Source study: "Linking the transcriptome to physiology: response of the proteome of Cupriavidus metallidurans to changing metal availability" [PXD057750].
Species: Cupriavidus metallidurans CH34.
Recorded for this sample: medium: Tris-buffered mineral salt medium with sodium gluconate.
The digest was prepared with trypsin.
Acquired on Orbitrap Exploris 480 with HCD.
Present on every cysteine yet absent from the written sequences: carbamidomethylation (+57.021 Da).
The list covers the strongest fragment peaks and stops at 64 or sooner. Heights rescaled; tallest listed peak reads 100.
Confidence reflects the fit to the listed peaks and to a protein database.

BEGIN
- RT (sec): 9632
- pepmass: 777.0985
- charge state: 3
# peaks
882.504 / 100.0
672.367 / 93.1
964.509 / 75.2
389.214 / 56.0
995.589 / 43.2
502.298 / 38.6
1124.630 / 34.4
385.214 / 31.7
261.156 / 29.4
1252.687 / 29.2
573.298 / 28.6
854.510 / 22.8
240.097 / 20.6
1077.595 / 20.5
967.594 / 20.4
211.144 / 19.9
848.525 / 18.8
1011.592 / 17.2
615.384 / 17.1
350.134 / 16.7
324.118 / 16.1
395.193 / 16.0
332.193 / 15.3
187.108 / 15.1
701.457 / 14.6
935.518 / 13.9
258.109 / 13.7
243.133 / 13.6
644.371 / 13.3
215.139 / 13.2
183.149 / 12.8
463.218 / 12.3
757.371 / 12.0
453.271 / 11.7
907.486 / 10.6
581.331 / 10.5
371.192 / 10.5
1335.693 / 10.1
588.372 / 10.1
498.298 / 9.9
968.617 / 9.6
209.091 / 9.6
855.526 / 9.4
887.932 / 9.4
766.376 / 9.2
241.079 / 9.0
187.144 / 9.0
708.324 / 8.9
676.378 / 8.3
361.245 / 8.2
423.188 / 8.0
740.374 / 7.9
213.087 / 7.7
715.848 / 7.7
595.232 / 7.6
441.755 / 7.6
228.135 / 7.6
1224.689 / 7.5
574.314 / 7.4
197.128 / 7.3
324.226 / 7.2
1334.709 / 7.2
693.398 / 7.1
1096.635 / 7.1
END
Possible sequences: {"RLSSEVPLIEQIGEYIIGAGGK": "99%"}
Mods: none
Molecular formula: C104H173N27O33
Error: +2.0 ppm
Backbone bonds with an ion: 14 of 21
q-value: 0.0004
Ions assigned:
183.149,internal PL-CO
187.108,y2-NH3
197.128,internal VP
211.144,internal PL
215.139,internal IE-CO
240.097,internal EQ-H2O
243.133,internal IE
258.109,internal EQ
261.156,y3
324.226,internal PLI
332.193,y4
350.134,internal GEY
371.192,internal IEQ
385.214,b7²⁺
389.214,y5
441.755,b8²⁺
453.271,internal PLIE
463.218,internal IGEY
498.298,b9²⁺
502.298,y6
573.298,b5
581.331,internal PLIEQ
615.384,y7
644.371,a6
672.367,b6
854.510,a8
882.504,b8
907.486,y9
964.509,y10
967.594,a9
995.589,b9
1077.595,y11
1096.635,a10
1124.630,b10
1224.689,a11
1252.687,b11
Probably co-isolated: QPDVDGIVITHGTDTIEETAYFLNLTLK (4+, m/z 776.65): y3 361.245, y5 588.372, y6 701.457, y7 848.525, y8 1011.592